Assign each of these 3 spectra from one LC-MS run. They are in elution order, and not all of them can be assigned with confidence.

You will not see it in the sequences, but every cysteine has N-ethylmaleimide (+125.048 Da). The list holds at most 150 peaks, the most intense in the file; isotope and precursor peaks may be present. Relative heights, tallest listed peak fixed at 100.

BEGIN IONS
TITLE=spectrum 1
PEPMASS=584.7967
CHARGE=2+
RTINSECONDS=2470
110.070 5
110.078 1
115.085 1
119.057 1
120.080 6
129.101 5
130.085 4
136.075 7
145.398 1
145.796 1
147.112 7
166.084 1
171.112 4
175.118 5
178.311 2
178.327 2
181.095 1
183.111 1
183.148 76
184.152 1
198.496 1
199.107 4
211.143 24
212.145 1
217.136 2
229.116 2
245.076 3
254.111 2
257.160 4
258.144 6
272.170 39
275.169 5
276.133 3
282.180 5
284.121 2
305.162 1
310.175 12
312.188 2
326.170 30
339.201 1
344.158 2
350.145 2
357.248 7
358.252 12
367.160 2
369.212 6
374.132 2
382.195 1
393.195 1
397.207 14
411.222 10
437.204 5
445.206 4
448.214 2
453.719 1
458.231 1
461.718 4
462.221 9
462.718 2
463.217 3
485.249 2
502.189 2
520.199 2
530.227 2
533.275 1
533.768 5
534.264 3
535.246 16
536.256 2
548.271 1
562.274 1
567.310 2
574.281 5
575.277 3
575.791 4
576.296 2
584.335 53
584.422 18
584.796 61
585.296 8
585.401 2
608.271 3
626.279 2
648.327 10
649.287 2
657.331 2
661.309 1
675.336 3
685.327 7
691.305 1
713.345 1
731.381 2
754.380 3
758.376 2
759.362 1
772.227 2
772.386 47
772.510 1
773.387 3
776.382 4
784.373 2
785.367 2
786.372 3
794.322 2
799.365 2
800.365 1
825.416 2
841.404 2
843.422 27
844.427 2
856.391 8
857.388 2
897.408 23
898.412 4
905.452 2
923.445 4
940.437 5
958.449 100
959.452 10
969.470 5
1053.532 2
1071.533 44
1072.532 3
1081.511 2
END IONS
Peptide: PLDAPTYTYK
Confidence in the match: 0.99
Modified residues: none | Elemental formula: C55H81N11O17 | Monoisotopic mass: 1167.5812 Da | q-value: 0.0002 | Neutral mass: 1167.579 Da
Ion assignments:
m/z 129.101: y1-H2O+
m/z 130.085: y1-NH3+
m/z 136.075: imm Y
m/z 147.112: y1+
m/z 171.112: int PT-CO
m/z 181.095: int PT-H2O
m/z 183.148: a2+
m/z 184.152: a2+ 13C
m/z 199.107: int PT
m/z 211.143: b2+
m/z 212.145: b2+ 13C
m/z 229.116: int LD
m/z 284.121: int DAP
m/z 310.175: y2+
m/z 326.170: b3+
m/z 369.212: a4+
m/z 397.207: b4+
m/z 411.222: y3+
m/z 463.217: int PTYT
m/z 574.281: y4+
m/z 575.791: parent-H2O++
m/z 576.296: parent-H2O++ 13C
m/z 584.796: parent++
m/z 585.296: parent++ 13C
m/z 626.279: int PTYTY
m/z 675.336: y5+
m/z 754.380: y6-H2O+
m/z 758.376: b7+
m/z 772.386: y6+
m/z 773.387: y6+ 13C
m/z 825.416: y7-H2O+
m/z 841.404: b8-H2O+
m/z 843.422: y7+
m/z 844.427: y7+ 13C
m/z 940.437: y8-H2O+
m/z 958.449: y8+
m/z 959.452: y8+ 13C
m/z 1053.532: y9-H2O+
m/z 1071.533: y9+
m/z 1072.532: y9+ 13C

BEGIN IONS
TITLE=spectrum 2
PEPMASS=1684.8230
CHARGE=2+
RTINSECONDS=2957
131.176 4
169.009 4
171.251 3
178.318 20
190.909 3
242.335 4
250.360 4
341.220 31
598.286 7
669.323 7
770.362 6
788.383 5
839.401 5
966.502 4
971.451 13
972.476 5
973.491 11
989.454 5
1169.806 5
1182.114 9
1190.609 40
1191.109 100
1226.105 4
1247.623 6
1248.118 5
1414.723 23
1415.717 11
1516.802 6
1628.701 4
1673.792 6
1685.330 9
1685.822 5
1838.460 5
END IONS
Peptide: ADVASATATSNPPPSSQLSATPASSVSATTSNAPPK
Confidence in the match: 0.60
Runners-up: something else, probability 0.40
Neutral mass: 3367.631 Da
Ion assignments:
m/z 341.220: y3+
m/z 598.286: b7-H2O+
m/z 669.323: b8-H2O+
m/z 788.383: b9+
m/z 971.451: b11-H2O+
m/z 973.491: y10+
m/z 989.454: b11+
m/z 1190.609: y25++
m/z 1191.109: y25++ 13C
m/z 1247.623: y26++
m/z 1248.118: y26++ 13C
m/z 1414.723: y15+
m/z 1415.717: y15+ 13C

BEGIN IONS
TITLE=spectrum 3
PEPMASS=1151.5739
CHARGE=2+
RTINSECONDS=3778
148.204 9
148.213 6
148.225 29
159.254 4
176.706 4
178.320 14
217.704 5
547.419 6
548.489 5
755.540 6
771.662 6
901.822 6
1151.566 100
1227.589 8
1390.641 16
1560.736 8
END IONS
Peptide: IINTASAAGIYGNFGQANYSAAK
Confidence in the match: 0.60
Runners-up: something else, probability 0.40
Neutral mass: 2301.133 Da
Ion assignments:
m/z 1227.589: y12+
m/z 1390.641: y13+
m/z 1560.736: y15+

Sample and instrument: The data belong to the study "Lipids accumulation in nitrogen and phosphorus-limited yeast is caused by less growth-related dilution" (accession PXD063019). Organisms in this study: Yarrowia lipolytica and Rhodotorula toruloides. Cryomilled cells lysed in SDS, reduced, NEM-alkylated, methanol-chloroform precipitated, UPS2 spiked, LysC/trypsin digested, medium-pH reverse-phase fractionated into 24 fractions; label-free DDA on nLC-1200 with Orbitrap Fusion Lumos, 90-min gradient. Sample details: strain: IFO0880; material: cells; method: label-free data-dependent acquisition, Orbitrap Fusion Lumos. Protein digestion was performed with trypsin. Fragmentation method: HCD.